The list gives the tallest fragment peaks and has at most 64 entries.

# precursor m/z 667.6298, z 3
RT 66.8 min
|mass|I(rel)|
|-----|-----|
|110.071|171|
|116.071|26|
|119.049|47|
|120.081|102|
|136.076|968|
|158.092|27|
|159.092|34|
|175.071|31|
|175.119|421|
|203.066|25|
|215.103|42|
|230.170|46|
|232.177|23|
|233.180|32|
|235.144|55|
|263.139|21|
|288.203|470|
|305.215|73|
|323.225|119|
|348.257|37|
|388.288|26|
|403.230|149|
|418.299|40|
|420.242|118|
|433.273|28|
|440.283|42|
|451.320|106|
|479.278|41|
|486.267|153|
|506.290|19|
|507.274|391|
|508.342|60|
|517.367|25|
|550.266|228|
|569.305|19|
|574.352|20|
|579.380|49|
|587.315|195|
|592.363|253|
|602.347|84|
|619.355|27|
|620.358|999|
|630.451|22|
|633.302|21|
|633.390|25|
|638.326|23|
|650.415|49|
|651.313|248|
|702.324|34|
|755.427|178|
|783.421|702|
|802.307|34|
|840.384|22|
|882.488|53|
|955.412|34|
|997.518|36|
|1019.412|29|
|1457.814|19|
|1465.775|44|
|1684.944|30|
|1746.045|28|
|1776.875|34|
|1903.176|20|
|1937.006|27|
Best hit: [TMTpro]-DSLYVDSDC[Trioxidation]TM[Oxidation]DIR - strong
PTMs: a TMTpro tag on the N-terminus, trioxidation on C9 and oxidation on M11; Chemical formula: C74[13C]7H130N18[15N]2O34S2; Matched intensity: 80%; Protein match: Profilin-2 (Pfn2, Q9EPC6); Protein positions: 76-89; Observed mass: 1999.868 Da; Order not shown by the fragments: S7-D8
Fragment assignments: 175.119 (y1); 288.203 (y2); 403.230 (y3); 550.266 (y4); 651.313 (y5); 802.307 (y6); 420.242 (b1); 507.274 (b2); 620.358 (b3); 783.421 (b4); 882.488 (b5); 997.518 (b6); 158.092 (y1-NH3); 486.267 (y4-CH4SO); 587.315 (y5-CH4SO); 633.302 (y5-H2O); 602.347 (b3-H2O); 479.278 (a2); 592.363 (a3); 755.427 (a4); 175.071 (int DS-CO); 203.066 (int DS); 215.103 (int VD); 235.144 (int YV-CO); 263.139 (int YV); 136.076 (Imm-Y); 305.215 (cleaved tag)

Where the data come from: This one is from Rattus norvegicus. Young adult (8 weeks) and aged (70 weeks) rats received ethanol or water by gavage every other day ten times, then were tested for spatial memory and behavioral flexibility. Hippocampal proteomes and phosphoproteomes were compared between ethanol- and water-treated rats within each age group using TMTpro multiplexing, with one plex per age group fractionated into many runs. Digested with trypsin. Spectra were acquired on Q Exactive HF.